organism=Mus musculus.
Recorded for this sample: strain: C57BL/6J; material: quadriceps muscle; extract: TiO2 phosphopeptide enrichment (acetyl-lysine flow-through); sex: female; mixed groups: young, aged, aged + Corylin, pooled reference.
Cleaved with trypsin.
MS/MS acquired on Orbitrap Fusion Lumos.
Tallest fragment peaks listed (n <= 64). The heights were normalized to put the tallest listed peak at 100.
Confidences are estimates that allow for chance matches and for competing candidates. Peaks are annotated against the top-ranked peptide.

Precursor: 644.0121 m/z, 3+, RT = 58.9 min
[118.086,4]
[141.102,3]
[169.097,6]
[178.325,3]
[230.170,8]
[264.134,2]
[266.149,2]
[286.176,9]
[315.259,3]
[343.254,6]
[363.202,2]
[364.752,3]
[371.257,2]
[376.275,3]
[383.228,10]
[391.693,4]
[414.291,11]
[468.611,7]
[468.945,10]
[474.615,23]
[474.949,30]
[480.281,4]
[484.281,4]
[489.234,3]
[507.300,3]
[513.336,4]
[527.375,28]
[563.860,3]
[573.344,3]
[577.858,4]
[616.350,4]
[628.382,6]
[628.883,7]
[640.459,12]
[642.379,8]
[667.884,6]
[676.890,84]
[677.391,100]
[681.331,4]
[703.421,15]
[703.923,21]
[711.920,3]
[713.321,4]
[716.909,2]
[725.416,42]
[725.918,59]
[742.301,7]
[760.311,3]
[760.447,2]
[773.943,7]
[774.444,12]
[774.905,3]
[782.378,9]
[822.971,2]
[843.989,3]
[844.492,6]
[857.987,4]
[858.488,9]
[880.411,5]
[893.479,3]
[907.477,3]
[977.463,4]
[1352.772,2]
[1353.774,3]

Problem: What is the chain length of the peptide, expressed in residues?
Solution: Peptide length = 15 residues.

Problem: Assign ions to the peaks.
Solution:
  118.09 y1
  286.18 y3
  383.23 y4
  480.28 y5
  343.25 b1
  414.29 b2
  527.38 b3
  640.46 b4
  513.34 b7++
  577.86 b8++
  642.38 b9++
  1352.77 b10-H3PO4
  676.89 b10-H3PO4++
  725.42 b11-H3PO4++
  773.94 b12-H3PO4++
  857.99 b14-H3PO4++
  315.26 a1
  266.15 internal PPA
  363.20 internal PPPA
  230.17 whole tag
  677.39 b10-H3PO4++ isotope
  725.92 b11-H3PO4++ isotope
  774.44 b12-H3PO4++ isotope
  1353.77 b10-H3PO4 isotope

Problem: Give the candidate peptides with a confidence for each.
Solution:
1. (+229.16)-IAIITQREES(+79.97)PPPAV, probability 99%

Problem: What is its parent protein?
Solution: Titin (Ttn, A2ASS6), residues 10272 to 10286.

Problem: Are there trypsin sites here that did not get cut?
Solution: missed=1; after R7.

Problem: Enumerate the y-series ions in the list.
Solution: y1, y3, y4 and y5.

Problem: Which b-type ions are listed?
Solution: b1, b2, b3, b4, b7, b8 and b9.